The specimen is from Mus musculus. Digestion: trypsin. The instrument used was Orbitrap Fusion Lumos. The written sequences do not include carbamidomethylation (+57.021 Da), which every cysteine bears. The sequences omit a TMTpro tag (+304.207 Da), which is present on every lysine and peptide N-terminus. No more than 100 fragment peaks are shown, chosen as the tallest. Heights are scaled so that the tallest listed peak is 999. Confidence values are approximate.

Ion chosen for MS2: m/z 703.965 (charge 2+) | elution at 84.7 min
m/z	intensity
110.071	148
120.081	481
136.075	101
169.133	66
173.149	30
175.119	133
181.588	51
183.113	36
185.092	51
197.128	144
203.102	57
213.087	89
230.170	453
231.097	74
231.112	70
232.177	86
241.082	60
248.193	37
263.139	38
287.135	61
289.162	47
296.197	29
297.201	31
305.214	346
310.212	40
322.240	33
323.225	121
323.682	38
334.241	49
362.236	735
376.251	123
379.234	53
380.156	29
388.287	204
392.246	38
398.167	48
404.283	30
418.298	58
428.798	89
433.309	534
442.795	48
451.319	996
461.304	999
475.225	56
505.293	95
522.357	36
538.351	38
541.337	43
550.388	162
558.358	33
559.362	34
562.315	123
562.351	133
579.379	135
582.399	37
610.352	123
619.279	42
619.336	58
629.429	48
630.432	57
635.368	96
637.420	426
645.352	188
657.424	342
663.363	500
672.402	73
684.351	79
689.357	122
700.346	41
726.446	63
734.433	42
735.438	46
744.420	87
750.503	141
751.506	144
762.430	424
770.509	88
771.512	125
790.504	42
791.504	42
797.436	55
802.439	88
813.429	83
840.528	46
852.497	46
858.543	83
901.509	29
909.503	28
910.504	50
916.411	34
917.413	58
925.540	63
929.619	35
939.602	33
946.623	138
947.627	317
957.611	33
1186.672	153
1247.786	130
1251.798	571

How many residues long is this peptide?
Number of residues: 8.

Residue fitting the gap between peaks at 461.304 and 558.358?
Taking the difference yields 97.054, in agreement with proline (P), residue mass 97.053.

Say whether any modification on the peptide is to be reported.
No, there is none to report.

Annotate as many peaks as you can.
296.197 [internal-VPV] | 305.214 [tag ion] | 310.212 [internal-PVI] | 334.241 [a1] | 362.236 [b1] | 433.309 [a2] | 451.319 [y1] | 461.304 [b2] | 550.388 [y2] | 558.358 [b3] | 629.429 [a4] | 637.420 [y3] | 657.424 [b4] | 750.503 [y4] | 770.509 [b5] | 946.623 [y6]

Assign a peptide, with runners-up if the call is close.
#1 GVPVISVK: 0.99
Probably mixed in: AEGTVFTEEDFQK, charge 3, m/z 703.70; its peaks: 505.293 [b2] | 562.315 [b3] | 579.379 [y2] | 663.363 [b4] | 726.446 [y3] | 762.430 [b5] | 909.503 [b6]